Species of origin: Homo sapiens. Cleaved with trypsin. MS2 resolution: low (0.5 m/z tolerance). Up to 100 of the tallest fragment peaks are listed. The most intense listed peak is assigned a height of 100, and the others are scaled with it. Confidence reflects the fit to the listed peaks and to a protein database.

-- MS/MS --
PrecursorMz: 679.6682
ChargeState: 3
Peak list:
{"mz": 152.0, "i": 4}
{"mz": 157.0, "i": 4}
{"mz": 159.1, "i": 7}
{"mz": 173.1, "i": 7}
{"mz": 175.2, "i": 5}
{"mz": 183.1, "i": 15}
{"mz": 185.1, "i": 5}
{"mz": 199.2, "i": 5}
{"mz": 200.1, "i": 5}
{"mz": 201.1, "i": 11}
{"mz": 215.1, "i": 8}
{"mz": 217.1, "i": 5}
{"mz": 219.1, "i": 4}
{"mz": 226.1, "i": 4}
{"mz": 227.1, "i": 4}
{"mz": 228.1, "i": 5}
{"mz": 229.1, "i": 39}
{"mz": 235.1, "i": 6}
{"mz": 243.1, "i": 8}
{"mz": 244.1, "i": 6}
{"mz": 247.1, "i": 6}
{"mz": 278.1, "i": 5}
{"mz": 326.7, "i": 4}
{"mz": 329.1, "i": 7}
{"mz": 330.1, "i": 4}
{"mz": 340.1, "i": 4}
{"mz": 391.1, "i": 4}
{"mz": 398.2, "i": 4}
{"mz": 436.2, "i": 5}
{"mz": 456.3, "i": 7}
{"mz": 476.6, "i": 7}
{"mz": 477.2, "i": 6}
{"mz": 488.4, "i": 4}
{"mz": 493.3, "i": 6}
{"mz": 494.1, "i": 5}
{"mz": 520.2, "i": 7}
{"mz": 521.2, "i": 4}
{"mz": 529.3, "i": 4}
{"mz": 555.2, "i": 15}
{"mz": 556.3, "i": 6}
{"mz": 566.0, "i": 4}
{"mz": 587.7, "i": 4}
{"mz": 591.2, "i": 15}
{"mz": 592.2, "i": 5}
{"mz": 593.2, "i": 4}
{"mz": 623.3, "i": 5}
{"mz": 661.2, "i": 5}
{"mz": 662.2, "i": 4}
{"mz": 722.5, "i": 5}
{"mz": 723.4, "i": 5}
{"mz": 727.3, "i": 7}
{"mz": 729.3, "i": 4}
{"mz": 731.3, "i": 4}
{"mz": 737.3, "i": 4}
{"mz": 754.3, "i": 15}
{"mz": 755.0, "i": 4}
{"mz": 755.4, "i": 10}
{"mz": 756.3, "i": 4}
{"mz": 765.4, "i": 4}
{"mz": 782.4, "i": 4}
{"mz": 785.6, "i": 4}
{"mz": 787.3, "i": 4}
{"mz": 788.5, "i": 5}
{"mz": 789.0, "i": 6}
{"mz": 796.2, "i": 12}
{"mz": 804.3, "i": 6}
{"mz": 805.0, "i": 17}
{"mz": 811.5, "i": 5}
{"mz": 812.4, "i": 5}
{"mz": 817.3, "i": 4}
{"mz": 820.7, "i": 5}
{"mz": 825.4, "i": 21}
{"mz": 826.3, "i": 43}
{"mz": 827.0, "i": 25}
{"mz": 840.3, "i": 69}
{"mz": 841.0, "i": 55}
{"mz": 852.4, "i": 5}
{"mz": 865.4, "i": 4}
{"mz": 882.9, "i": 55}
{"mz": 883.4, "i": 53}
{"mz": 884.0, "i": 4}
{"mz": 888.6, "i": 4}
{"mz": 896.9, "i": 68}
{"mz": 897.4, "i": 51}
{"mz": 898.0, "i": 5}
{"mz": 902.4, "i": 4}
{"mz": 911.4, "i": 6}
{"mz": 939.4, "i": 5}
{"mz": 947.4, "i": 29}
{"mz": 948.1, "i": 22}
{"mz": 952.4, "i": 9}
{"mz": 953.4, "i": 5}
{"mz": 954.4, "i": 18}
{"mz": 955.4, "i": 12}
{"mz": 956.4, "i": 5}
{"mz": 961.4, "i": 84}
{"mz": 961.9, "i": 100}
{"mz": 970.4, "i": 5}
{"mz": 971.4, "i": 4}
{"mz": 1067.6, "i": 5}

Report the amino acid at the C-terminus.
R, arginine.

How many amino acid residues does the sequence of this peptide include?
It has 18 residues.

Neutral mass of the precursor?
Using (m/z − 1.00728) × 3, the mass is 2035.983 Da.

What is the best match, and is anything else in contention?
GRLEVPCQSLEAYAELCR
Match probability: 99%

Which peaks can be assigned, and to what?
y(1) 175.2
b(4)++ 229.1
y(2) 278.1
y(3) 391.1
b(4) 456.3
y(4) 520.2
b(5) 555.2
b(5) 13C 556.3
y(5) 591.2
y(5) 13C 592.2
y(6) 754.3
y(7) 825.4
b(8)-H2O 865.4
b(8) 883.4
b(9)-H2O 952.4
y(8) 954.4
y(8) 13C 955.4
b(9) 970.4
b(9) 13C 971.4

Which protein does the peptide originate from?
Mucin-5B (MUC5B, Q9HC84), residues 5322 to 5339.

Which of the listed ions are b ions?
b4, b5, b8 and b9.

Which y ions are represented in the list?
y1, y2, y3, y4, y5, y6, y7 and y8.

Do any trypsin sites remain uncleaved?
n = 1; after R2.